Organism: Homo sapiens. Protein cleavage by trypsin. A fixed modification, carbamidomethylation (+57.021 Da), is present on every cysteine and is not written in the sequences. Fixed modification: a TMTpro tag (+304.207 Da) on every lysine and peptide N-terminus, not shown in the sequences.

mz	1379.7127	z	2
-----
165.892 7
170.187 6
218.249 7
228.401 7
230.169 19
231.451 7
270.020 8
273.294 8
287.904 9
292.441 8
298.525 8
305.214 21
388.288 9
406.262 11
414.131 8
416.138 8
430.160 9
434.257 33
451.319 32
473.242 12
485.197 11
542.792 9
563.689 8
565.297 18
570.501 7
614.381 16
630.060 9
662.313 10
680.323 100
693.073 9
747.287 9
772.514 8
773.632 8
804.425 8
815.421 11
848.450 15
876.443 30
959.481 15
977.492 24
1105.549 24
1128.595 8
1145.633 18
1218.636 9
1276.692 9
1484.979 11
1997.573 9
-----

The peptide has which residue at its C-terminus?
K, lysine.

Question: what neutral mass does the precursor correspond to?
From (m/z − 1.00728) × 2 we get 2757.411 Da.

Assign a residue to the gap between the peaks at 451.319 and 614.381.
The two peaks differ by 163.062; this matches tyrosine (Y), residue mass 163.063.

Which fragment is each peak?
| m/z | ion |
|---|---|
| 451.319 | y1 |
| 614.381 | y2 |
| 1145.633 | y7 |
| 434.257 | b1 |
| 565.297 | b2 |
| 680.323 | b3 |
| 876.443 | b5 |
| 977.492 | b6 |
| 1105.549 | b7 |
| 1218.636 | b8 |
| 662.313 | b3-H2O |
| 959.481 | b6-H2O |
| 406.262 | a1 |
| 848.450 | a5 |
| 305.214 | whole tag |

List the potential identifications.
EMDPVTQLYTMTSTLEYK (confidence 99%)

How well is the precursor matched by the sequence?
The theoretical m/z is 1379.7124, which gives an error of +0.2 ppm.